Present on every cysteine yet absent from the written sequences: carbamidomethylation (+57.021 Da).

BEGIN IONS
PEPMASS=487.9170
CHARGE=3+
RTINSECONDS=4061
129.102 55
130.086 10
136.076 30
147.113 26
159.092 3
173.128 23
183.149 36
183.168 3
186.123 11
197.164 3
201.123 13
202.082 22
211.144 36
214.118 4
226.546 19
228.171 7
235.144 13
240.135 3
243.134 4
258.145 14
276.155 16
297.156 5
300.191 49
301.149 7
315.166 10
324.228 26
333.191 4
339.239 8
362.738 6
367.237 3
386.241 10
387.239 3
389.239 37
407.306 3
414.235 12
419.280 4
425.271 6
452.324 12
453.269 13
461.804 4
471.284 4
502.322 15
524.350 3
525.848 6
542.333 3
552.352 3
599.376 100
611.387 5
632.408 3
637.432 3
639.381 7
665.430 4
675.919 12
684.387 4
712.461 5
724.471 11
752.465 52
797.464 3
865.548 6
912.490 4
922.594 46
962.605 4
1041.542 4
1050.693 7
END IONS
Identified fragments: y1 +K (147.113), y2 +W (333.191), y5 +THL (684.387), y6 +I (797.464), y7 +D (912.490), y8 +E (1041.542), y1-H2O (129.102), y1-NH3 (130.086), a2 (235.144), imm. Y (136.076), imm. W (159.092)
Best candidate: VYGTEDITHLWK (confidence 90%)
PTMs: none | Calculated mass: 1460.7300 Da | Precursor mass error: -0.6 ppm | Share of listed intensity explained: 18% | Cleavages seen: 6 of 11 | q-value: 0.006 | From protein: Leucyl aminopeptidase (Aminopeptidase T) (Ferpe_0941, H9UC08) | Taxon: Fervidobacterium pennivorans | Measured neutral mass: 1460.729 Da | Residues whose order the peaks leave open: V1-T4, T8-L10

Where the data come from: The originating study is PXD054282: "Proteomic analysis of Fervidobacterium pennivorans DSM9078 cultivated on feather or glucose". Source organism: Fervidobacterium pennivorans DSM 9078. Experimental condition: strain: DSM 9078; genome: CP003260. Digestion protease: trypsin. The data come from Orbitrap Exploris 480.